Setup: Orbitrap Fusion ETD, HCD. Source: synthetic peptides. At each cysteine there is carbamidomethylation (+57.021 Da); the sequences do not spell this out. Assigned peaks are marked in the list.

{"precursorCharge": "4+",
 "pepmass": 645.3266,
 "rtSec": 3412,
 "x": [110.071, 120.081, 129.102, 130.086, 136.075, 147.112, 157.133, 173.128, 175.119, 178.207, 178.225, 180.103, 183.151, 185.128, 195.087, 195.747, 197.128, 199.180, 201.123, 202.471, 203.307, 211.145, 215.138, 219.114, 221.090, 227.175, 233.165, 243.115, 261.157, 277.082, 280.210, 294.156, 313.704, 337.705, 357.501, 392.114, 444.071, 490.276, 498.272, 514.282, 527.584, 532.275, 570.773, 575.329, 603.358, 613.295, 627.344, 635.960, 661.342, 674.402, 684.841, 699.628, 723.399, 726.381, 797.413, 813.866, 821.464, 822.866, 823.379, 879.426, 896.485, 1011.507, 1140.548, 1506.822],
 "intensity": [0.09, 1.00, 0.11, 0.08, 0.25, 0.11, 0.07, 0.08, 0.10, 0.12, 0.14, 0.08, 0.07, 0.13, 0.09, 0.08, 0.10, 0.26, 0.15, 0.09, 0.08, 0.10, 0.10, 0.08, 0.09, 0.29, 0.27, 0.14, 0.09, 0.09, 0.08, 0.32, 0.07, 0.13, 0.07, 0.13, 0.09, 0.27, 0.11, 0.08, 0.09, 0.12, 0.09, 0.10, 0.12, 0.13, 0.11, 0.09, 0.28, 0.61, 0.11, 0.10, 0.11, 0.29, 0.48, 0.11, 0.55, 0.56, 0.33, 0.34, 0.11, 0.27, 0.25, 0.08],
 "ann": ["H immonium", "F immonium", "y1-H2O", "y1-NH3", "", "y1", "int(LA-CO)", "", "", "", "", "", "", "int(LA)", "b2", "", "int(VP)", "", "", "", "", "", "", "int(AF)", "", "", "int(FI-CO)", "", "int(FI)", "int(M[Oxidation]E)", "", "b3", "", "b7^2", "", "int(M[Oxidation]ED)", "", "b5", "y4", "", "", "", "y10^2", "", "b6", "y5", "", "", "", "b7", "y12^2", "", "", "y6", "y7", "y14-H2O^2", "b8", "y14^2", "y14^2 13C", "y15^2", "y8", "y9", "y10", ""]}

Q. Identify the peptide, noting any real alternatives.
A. GHVPVLAFIM[Oxidation]EDLEDVALDHVDK (prob. 99%)

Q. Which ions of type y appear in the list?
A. y1, y4, y5, y6, y7, y8, y9, y10, y12, y14 and y15.

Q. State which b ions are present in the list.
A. b2, b3, b5, b6, b7 and b8.

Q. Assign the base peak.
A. m/z 120.081 corresponds to F immonium, i.e. the immonium ion of phenylalanine.